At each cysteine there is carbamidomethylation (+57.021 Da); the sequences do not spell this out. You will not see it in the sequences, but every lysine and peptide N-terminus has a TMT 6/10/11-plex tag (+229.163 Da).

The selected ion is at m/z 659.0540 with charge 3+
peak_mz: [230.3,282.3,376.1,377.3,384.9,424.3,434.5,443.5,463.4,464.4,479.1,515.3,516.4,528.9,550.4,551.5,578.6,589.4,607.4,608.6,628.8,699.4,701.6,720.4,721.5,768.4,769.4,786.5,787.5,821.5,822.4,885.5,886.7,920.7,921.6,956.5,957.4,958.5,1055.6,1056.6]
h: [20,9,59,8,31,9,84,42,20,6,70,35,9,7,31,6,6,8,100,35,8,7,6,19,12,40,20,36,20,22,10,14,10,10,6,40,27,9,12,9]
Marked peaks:
463.4,y2
464.4,y2 isotope
479.1,b8++
515.3,b3
516.4,b3 isotope
550.4,y3
551.5,y3 isotope
589.4,y4-H2O
607.4,y4
608.6,y4 isotope
628.8,b11++
699.4,b5
720.4,y5
721.5,y5 isotope
768.4,b6-H2O
769.4,b6-H2O isotope
786.5,b6
787.5,b6 isotope
821.5,y6
822.4,y6 isotope
885.5,b7
920.7,y7
921.6,y7 isotope
956.5,b8
957.4,b8 isotope
1055.6,b9
1056.6,b9 isotope
Rank 1: AVDPSSVAVVTLGSSK
Est. probability: 99%
Elemental formula: C81[13C]8H153N19[15N]2O28
Error: -0.1 ppm
Matched intensity: 68%
Cleavages seen: 11 of 15
From protein: Nuclear pore membrane glycoprotein 210 (Nup210, Q9QY81)
Protein's organism: Mus musculus
Precursor neutral mass: 1974.140 Da
Order not shown by the fragments: A1-D3, P4-S5, S15-K16

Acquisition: Source organism: Mus musculus. Digested with trypsin. Recorded on Orbitrap Eclipse. Fragment tolerance: 0.5 m/z.